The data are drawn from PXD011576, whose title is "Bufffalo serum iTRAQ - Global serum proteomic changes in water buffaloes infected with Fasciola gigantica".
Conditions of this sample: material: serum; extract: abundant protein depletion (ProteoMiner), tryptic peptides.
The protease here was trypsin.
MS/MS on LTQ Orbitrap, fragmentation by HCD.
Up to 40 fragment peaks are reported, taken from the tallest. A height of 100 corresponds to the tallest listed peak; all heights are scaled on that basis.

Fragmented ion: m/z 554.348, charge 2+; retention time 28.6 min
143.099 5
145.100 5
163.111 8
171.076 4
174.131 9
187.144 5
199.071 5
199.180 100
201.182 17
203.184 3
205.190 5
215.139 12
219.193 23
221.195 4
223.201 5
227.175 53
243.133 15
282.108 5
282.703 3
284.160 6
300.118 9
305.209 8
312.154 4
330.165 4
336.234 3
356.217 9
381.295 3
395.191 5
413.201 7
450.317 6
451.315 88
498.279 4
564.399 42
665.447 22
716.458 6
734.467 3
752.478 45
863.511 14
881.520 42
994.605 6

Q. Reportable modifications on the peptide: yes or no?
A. Yes. Present: an iTRAQ 8-plex tag on K7.

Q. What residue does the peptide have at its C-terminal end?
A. Lysine (K)

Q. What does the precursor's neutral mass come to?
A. The neutral mass is 1106.681 Da, from (m/z − 1.00728) × 2.

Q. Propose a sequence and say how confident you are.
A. ILESTLK[iTRAQ8plex], probability 99%

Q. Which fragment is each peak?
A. {"a2": 199.180, "y1": 451.315, "b2": 227.175, "y4": 752.478, "y5": 881.520, "y2": 564.399, "y3": 665.447, "internal LE": 243.133, "y5-18": 863.511, "internal TL": 215.139, "b3": 356.217, "tag ion": 305.209, "y6": 994.605, "internal TL-28": 187.144, "internal LES": 330.165, "internal LES-18": 312.154, "y4-18": 734.467}

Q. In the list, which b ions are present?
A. b2 and b3.

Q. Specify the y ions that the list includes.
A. y1, y2, y3, y4, y5 and y6.

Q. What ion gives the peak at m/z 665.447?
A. m/z 665.447 is due to y3, that is, the last 3 residues (TLK), charge 1+.